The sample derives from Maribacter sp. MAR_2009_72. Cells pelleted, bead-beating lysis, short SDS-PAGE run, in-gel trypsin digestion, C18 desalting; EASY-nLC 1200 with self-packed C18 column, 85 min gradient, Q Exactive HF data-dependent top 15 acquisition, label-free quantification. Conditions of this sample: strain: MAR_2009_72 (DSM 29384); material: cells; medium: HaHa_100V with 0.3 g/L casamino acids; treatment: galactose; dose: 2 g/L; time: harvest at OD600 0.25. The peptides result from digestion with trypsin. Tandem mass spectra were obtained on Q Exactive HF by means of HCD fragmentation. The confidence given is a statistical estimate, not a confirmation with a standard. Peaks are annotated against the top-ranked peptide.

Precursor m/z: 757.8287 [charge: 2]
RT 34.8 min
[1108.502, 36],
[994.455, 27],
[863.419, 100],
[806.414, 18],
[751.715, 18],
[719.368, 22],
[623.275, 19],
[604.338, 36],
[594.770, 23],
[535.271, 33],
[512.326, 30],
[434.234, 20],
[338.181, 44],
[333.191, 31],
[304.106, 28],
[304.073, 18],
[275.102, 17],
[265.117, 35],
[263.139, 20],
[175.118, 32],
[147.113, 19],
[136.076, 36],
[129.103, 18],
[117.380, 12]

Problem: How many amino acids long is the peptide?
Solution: Residue count: 15.

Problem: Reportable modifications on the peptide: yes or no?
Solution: Yes, it carries deamidation on N9.

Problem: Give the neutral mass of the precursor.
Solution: Computed: 1513.643 Da. Method: (m/z − 1.00728) × 2.

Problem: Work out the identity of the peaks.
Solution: 175.118: y1 +R, 333.191: y3 +SA, 434.234: y4 +T, 604.338: y6 +GL, 719.368: y7 +N[Deamidated], 863.419: y9 +GS, 994.455: y10 +M, 1108.502: y12 +GG, 275.102: b2-H2O, 265.117: a2, 136.076: imm. Y

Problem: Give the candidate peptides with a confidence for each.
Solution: EYNGGMGSN[Deamidated]GLTSAR (0.99)

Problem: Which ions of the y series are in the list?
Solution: y1, y3, y4, y6, y7, y9, y10 and y12.